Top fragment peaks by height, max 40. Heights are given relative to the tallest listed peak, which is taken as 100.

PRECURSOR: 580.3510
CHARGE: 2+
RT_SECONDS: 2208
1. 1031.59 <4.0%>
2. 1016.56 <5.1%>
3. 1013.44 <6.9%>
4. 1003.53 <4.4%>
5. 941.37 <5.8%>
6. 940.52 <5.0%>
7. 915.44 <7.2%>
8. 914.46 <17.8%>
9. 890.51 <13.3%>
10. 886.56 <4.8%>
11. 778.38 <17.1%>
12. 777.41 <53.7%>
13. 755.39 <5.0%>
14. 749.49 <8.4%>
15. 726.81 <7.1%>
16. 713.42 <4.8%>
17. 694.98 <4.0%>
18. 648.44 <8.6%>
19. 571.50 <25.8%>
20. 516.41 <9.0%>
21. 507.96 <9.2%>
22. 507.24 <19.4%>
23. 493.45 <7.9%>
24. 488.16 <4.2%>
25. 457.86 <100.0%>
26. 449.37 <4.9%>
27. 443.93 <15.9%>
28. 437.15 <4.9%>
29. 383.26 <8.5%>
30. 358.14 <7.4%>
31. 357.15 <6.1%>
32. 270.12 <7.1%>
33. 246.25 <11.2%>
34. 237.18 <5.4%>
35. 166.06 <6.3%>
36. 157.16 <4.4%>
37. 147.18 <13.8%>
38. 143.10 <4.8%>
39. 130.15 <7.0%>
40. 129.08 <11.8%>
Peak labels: y1 +K = 147.18, y2 +V = 246.25, y3 +H = 383.26, y8 = 890.51, y9 +I = 1003.53, b2 +RI = 270.12, b6 = 648.44, b7 +E = 777.41, b8 +H = 914.46, b8++ = 457.86, b9 +V = 1013.44, b9++ = 507.24, a7 = 749.49, a8 = 886.56, a1 or y1-H2O = 129.08, p-H2O++ = 571.50, b7 13C = 778.38, b8 13C = 915.44
Top hit: RIPPLAEHVK
Match probability: 99%
Other candidates: none
Mods: none
Calculated monoisotopic mass: 1158.6873 Da
Mass error: +0.1 ppm
Share of listed intensity explained: 71%
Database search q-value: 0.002
From protein: Apolipoprotein Bb, tandem duplicate 1 isoform X1 (apobb.1, A0A8M2B7H0)
Location: 921-930
Taxon: Danio rerio

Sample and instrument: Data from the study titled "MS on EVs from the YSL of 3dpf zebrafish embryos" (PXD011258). Biological source: Danio rerio. Sample conditions: material: extracellular vesicles. Digestion of the proteins employed trypsin. The spectra come from LTQ Orbitrap, and fragmentation was by HCD. MS2 resolution: low (0.5 m/z tolerance).